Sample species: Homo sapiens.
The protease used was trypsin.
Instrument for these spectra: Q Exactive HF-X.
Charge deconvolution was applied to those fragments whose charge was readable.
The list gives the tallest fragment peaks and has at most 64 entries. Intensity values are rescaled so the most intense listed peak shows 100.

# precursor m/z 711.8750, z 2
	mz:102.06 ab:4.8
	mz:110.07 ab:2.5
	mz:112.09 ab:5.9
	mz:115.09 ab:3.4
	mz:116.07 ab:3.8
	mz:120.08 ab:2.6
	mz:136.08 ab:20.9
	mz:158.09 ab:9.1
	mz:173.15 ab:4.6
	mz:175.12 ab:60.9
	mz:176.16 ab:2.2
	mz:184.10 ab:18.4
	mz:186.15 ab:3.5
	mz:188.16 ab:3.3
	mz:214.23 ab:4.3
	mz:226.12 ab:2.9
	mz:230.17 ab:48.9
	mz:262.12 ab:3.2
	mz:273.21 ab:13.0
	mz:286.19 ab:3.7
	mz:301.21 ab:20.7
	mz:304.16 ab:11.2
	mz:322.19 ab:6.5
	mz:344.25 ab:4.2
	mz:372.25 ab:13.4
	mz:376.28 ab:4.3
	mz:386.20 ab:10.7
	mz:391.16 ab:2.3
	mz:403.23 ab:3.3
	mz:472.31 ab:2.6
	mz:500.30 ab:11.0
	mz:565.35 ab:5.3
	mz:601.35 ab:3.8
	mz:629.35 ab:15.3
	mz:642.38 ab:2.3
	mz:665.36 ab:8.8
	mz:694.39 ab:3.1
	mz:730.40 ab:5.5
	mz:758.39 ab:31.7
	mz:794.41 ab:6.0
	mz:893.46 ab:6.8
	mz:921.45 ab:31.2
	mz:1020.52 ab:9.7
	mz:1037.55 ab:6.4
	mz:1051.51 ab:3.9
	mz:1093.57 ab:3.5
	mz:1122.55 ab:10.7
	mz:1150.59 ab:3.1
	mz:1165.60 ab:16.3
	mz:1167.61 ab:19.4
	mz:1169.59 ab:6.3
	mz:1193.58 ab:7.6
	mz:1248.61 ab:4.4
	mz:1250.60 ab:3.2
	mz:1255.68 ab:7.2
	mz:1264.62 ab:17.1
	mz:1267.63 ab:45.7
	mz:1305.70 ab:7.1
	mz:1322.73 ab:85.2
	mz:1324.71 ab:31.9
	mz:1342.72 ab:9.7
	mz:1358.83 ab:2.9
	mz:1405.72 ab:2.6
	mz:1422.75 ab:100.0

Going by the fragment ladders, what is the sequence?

In neutral form, the 2+ precursor at m/z 711.8750 has a mass of 1421.735 Da.

y ions read from the C-terminal end; the starting point is water plus a proton (19.018):
y1 175.12: +156.10 = R
y? 403.23: +228.11 = perhaps D + L/I, or E + V, or M + P (order unknown)
y? 665.36: +262.13 = perhaps V + Y (order unknown)
y? 794.41: +129.05 = E
y? 1051.51: +257.10 = perhaps A + W, or C(+57.02) + P, or E + Q (order unknown)
y? 1122.55: +71.04 = A
Step from the final y ion to the whole peptide (MH+): 300.19 = A with the terminal +229.16

b series, read from the N-terminus, beginning at a proton (1.007):
b1 301.21: +300.20 = A with the terminal +229.16
b2 372.25: +71.04 = A
b3 500.30: +128.05 = Q
b4 629.35: +129.05 = E
b5 758.39: +129.04 = E
b6 921.45: +163.06 = Y
b7 1020.52: +99.07 = V
MH+ less water exceeds the last b ion by 384.21, corresponding to a gap of unknown composition

So far the sequence reads [TMT6plex]-AAQEEYV{228.11}R, with masses in place of the unread parts.

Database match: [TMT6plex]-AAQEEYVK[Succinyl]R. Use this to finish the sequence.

228.11 Da is K[Succinyl], whose residues add up to 228.111.
Whole peptide: calculated 1421.735 Da, measured 1421.735.

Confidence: probable, 90%
Identified fragments:
m/z 102.06: immonium E
m/z 112.09: immonium R-NH3
m/z 136.08: immonium Y
m/z 158.09: y1-NH3
m/z 175.12: y1
m/z 230.17: intact tag
m/z 273.21: a1
m/z 301.21: b1
m/z 344.25: a2
m/z 372.25: b2
m/z 386.20: y2-NH3
m/z 403.23: y2
m/z 472.31: a3
m/z 500.30: b3
m/z 601.35: a4
m/z 629.35: b4
m/z 665.36: y4
m/z 730.40: a5
m/z 758.39: b5
m/z 794.41: y5
m/z 893.46: a6
m/z 921.45: b6
m/z 1020.52: b7
m/z 1051.51: y7
m/z 1122.55: y8
m/z 1422.75: prec